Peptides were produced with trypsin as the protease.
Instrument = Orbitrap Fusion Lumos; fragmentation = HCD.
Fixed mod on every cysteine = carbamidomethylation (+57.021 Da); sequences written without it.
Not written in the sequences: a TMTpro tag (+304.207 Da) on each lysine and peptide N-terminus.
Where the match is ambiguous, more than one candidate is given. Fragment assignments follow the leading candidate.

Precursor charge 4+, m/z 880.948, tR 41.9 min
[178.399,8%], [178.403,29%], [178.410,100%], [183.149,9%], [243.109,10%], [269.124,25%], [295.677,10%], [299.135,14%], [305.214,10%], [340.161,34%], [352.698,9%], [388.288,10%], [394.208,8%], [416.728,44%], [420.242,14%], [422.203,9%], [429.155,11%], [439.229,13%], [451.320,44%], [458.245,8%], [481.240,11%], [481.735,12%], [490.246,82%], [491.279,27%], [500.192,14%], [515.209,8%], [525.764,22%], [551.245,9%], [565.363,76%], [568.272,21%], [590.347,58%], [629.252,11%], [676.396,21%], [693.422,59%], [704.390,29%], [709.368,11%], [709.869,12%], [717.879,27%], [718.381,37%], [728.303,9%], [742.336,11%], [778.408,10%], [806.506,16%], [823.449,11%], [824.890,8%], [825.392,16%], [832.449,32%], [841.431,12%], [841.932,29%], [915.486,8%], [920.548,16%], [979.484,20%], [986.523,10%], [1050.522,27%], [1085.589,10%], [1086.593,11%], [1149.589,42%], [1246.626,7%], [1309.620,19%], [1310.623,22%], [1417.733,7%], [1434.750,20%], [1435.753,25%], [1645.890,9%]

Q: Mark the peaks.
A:
243.109: int(NQ)
269.124: int(PGN)
299.135: int(PSN)
305.214: intact tag
340.161: int(PGNA)
420.242: b1
429.155: int(CPGN)
439.229: int(PGNAV)
451.320: y1
491.279: b2
515.209: int(PSNSE)
565.363: y2
568.272: int(PGNAVE)
590.347: b3
629.252: int(PSNSEN)
676.396: y3-17
693.422: y3
704.390: b4
709.368: y10-17^2+
709.869: y10-17^2+ isotope
717.879: y10^2+
718.381: y10^2+ isotope
806.506: y4
832.449: b5
915.486: b6-64
920.548: y5
979.484: b6
986.523: b7-64
1050.522: b7
1085.589: b8-64
1086.593: b8-64 isotope
1149.589: b8
1309.620: b9
1310.623: b9 isotope
1417.733: y10-17
1434.750: y10
1435.753: y10 isotope

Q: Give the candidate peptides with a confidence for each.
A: {"DAVNQM[Oxidation]AVCPGNAVEPLPSNSENLQNK": 0.99}